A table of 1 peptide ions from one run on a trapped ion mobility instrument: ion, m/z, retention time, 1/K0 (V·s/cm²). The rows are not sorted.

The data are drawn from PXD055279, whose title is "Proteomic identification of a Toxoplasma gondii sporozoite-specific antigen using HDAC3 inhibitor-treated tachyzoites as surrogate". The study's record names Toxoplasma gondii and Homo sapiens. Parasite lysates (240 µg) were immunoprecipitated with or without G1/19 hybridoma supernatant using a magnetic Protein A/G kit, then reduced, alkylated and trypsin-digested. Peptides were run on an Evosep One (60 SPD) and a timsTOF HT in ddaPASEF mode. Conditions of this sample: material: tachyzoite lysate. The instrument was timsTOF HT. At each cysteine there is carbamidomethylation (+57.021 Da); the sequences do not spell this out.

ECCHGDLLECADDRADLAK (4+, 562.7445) RT 7.5 min; 1/K0 = 0.870